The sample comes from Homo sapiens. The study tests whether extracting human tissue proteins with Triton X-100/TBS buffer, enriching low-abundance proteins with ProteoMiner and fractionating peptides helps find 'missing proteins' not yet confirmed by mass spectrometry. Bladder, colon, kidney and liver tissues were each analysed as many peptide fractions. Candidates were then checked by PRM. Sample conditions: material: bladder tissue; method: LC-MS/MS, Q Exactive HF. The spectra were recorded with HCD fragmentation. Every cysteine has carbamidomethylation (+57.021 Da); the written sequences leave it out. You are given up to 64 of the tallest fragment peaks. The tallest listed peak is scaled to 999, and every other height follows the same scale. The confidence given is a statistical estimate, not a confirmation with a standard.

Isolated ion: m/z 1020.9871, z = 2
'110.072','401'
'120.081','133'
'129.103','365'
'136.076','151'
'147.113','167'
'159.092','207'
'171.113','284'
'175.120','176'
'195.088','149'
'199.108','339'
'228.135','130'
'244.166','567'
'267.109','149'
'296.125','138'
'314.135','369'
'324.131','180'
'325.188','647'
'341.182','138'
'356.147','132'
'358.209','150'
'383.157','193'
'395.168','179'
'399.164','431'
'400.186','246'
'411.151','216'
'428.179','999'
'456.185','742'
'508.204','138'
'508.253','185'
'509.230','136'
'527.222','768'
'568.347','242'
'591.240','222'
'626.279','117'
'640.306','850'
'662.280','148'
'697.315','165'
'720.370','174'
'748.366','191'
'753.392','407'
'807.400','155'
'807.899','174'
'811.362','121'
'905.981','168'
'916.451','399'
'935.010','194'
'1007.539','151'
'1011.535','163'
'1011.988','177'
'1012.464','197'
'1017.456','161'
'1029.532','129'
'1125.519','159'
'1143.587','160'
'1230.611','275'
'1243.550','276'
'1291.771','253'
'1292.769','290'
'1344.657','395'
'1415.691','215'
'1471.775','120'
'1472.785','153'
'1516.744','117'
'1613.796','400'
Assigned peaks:
y3	399.164
y4	456.185
y5	527.222
y6	640.306
y7	753.392
y8	916.451
y9	1029.532
y10	1143.587
y11	1230.611
y12	1344.657
y13	1415.691
y14	1516.744
y15	1613.796
y15++	807.400
b2	199.108
b3	314.135
b4	428.179
b6	626.279
b7	697.315
b8	811.362
b11	1125.519
y9-H2O	1011.535
b3-H2O	296.125
b4-NH3	411.151
b5-NH3	508.204
a2	171.113
a4	400.186
p-H2O++	1011.988
p-NH3++	1012.464
internal GH	195.088
internal NL	228.135
internal HE	267.109
internal GHE	324.131
internal AGHE	395.168
imm H	110.072
imm Y	136.076
y15++ isotope	807.899
Match: PTDNPTANSNLYILAGHEN
Conf.: confident
Not ruled out: none close
Modified residues: none
Calculated mass: 2039.9548 Da
Protein match: Mitogen-activated protein kinase kinase kinase kinase 3 (MAP4K3, Q8IVH8)
Protein positions: 874-892
Measured neutral mass: 2039.960 Da